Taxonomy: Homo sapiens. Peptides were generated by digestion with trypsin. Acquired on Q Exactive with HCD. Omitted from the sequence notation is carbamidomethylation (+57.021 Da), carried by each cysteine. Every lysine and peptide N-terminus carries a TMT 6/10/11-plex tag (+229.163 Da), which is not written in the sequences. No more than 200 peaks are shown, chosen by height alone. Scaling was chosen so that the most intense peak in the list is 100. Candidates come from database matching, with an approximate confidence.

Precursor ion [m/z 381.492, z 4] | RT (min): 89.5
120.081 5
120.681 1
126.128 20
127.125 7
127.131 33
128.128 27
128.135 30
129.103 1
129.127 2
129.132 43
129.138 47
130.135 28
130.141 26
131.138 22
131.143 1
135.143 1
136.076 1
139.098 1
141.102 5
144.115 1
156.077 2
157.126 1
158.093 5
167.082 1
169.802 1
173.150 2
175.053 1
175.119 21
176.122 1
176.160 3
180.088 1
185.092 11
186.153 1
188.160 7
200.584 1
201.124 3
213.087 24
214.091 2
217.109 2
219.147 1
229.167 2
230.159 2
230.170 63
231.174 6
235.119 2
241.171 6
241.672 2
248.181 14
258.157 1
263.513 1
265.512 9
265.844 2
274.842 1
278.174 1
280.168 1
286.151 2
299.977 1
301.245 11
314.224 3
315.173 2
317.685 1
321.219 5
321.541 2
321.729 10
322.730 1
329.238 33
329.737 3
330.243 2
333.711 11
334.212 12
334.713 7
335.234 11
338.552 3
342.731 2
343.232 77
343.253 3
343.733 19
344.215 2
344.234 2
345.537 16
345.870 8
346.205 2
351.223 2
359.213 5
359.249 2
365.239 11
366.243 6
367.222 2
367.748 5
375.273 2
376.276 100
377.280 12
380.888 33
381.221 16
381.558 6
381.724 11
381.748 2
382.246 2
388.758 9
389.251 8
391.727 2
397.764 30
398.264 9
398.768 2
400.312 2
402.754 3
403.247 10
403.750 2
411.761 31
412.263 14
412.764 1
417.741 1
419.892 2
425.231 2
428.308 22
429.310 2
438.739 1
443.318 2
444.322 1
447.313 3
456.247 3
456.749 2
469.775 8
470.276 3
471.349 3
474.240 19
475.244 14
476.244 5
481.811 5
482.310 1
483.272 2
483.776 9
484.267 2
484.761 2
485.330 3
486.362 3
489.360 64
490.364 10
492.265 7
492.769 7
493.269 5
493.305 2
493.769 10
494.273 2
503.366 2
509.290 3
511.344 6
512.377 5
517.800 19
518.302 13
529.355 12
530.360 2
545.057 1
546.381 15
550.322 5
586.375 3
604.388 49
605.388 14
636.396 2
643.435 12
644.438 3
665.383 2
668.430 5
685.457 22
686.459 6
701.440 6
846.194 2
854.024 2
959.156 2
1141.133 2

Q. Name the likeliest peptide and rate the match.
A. VVTRHPDLK [99%]

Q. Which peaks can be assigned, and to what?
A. 126.128 [reporter]; 127.125 [reporter]; 127.131 [reporter]; 128.128 [reporter]; 128.135 [reporter]; 129.127 [reporter]; 129.132 [reporter]; 129.138 [reporter]; 130.135 [reporter]; 130.141 [reporter]; 131.138 [reporter]; 131.143 [reporter]; 185.092 [internal PD-CO]; 201.124 [internal VT]; 213.087 [internal PD]; 214.091 [internal PD isotope]; 230.170 [intact tag]; 231.174 [intact tag isotope]; 235.119 [internal HP]; 258.157 [internal TR]; 274.842 [b5(3+)]; 280.168 [y5(3+)]; 301.245 [a1]; 329.238 [b1]; 330.243 [b1 isotope]; 343.232 [b4(2+)]; 343.733 [b4(2+) isotope]; 344.234 [b4(2+) 2nd isotope]; 345.537 [b7(3+)]; 345.870 [b7(3+) isotope]; 346.205 [b7(3+) 2nd isotope]; 351.223 [y4(2+)]; 359.249 [y1-NH3]; 376.276 [y1]; 377.280 [y1 isotope]; 400.312 [a2]; 402.754 [b5-H2O(2+)]; 403.247 [b5-NH3(2+)]; 403.750 [b5-NH3(2+) isotope]; 411.761 [b5(2+)]; 412.263 [b5(2+) isotope]; 412.764 [b5(2+) 2nd isotope]; 428.308 [b2]; 429.310 [b2 isotope]; 471.349 [y2-H2O]; 489.360 [y2]; 490.364 [y2 isotope]; 492.265 [internal TRHP]; 509.290 [b7-NH3(2+)]; 511.344 [b3-H2O]; 517.800 [b7(2+)]; 518.302 [b7(2+) isotope]; 529.355 [b3]; 530.360 [b3 isotope]; 586.375 [y3-H2O]; 604.388 [y3]; 605.388 [y3 isotope]; 668.430 [b4-NH3]; 685.457 [b4]; 686.459 [b4 isotope]; 701.440 [y4]

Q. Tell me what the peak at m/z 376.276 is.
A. Identity of m/z 376.276: y1 - the last residue (K), charge 1+.

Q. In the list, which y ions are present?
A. y1, y2, y3, y4 and y5.

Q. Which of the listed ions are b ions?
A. b1, b2, b3, b4, b5 and b7.

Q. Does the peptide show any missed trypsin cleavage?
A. Yes, 1: after R4.